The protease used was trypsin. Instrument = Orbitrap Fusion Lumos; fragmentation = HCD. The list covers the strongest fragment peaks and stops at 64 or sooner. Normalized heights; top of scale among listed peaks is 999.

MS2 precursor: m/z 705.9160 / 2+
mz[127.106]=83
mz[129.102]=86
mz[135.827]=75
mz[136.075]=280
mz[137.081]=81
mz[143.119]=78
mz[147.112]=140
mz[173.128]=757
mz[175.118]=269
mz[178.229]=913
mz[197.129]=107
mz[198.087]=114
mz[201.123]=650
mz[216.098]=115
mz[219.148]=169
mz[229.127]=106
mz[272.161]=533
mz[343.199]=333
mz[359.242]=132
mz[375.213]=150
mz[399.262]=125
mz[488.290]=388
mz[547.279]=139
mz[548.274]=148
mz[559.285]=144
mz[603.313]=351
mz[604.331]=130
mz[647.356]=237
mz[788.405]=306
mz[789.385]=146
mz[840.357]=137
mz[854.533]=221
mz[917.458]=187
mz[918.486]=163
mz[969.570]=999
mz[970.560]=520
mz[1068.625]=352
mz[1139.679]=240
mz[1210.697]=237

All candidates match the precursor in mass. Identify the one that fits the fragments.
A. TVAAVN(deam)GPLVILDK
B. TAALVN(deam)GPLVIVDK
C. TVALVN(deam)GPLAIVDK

TVAAVN(deam)GPLVILDK, choice A. How many b and y ions match? 10 for A, 1 for B and 5 for C.

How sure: 0.99
Annotation:
m/z 969.570: y9
m/z 173.128: a2
m/z 201.123: b2
m/z 272.161: b3
m/z 1068.625: y10
m/z 343.199: b4
m/z 1139.679: y11
m/z 1210.697: y12
m/z 854.533: y8
m/z 147.112: y1
m/z 399.262: y7^2
m/z 129.102: y1-18